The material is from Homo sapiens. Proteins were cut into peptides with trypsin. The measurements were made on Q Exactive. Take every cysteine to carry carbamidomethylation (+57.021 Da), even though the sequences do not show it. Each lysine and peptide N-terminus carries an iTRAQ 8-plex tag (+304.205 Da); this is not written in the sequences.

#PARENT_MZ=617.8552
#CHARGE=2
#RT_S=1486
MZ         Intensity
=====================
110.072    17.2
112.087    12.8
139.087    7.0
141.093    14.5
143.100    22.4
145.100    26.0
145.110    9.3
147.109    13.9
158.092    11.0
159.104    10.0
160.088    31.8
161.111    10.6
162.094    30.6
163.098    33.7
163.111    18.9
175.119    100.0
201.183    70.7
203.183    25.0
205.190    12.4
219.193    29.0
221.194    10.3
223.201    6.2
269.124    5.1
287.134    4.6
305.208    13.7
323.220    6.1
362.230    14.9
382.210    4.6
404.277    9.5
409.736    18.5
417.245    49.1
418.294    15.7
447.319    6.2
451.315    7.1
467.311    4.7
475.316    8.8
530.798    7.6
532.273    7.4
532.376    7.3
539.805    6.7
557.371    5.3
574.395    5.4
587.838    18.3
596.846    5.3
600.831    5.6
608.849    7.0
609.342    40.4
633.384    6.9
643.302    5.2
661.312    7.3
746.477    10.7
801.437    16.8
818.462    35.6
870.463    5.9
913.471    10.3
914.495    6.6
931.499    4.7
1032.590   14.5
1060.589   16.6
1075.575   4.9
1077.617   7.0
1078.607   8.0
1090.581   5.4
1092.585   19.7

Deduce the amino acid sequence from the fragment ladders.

Charge 2+ and m/z 617.8552 put the neutral mass of the precursor at 1233.696 Da.

Here is the y series, read from the C-terminus and starting from water plus a proton (19.018):
y1 175.119: +156.101 = R
y3 417.245: +242.126 = possibly E + L/I (order not shown)
y4 532.273: +115.028 = D
y5 661.312: +129.039 = E
What remains between the final y ion and the whole peptide (MH+)? 573.39 = possibly L/I + R, after taking off the terminal +304.21 (order not shown)

The b ladder begins at 1.007 (a proton) and is read from the N-terminus:
b1 418.294: +417.287 = L/I with the terminal +304.21
b2 574.395: +156.101 = R
b4 818.462: +244.067 = possibly D + E (order not shown)
b6 1060.589: +242.127 = possibly E + L/I (order not shown)
(MH+ - H2O) less the final b ion: 156.10 = R

Result: LRED<gap 242.127>R, incomplete where a mass is shown. Any L could be I.

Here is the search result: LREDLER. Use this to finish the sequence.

242.127 = LE (calculated 242.127)
The whole peptide comes to 1233.698 Da, against 1233.696 measured.

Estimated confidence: confident
Peaks accounted for:
175.119  y1
417.245  y3
609.342  prec-NH3²⁺
818.462  b4
409.736  b4²⁺
801.437  b4-NH3
1060.589  b6
418.294  b1
1032.590  a6
112.087  R-NH3 immonium
158.092  y1-NH3
530.798  b6²⁺
532.273  y4
661.312  y5
608.849  prec-H2O²⁺
574.395  b2
557.371  b2-NH3
643.302  y5-H2O
287.134  y2-NH3